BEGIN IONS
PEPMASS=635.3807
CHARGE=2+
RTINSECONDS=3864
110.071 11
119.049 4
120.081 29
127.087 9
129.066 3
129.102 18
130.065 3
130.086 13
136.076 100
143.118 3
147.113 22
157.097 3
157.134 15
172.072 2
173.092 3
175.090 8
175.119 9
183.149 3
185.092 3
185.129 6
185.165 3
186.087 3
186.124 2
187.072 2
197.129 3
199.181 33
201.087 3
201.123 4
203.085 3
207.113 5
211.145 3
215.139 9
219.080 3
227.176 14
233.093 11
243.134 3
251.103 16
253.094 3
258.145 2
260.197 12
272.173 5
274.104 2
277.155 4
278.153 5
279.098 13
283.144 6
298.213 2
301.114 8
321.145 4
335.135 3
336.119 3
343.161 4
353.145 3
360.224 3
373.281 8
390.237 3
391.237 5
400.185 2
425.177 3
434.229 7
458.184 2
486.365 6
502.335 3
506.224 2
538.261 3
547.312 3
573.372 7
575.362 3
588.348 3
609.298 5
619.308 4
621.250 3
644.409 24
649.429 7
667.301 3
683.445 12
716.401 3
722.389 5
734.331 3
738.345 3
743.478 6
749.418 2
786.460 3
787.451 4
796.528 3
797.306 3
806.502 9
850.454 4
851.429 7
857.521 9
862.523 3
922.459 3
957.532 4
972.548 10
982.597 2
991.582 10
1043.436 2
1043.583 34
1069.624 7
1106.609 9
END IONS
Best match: LIADNVAATLIR (prob. 0.99)
PTMs: none
Elemental formula: C56H100N16O17
Mass error: +1.3 ppm
Precursor neutral mass: 1268.747 Da
Residues the ladder does not order: T9-I11
Labelled peaks: 1043.58 = y10; 199.18 = a2; 644.41 = y6; 227.18 = b2; 972.55 = y9; 175.12 = y1; 857.52 = y8; 301.11 = internal ADN; 573.37 = y5; 743.48 = y7; 502.34 = y4; 298.21 = b3; 400.19 = internal ADNV
Probable second peptide in the scan: AITAHDLEAEGAM(ox)ALLMK/3 at m/z 634.32, with 147.11 = y1; 185.13 = b2; 278.15 = y2; 391.24 = y3; 575.36 = y5; 609.30 = b6; 850.45 = y8; 851.43 = b8; 922.46 = b9

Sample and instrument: The proteins had been digested by trypsin. Fragmentation by HCD; spectra measured on Orbitrap Exploris 480.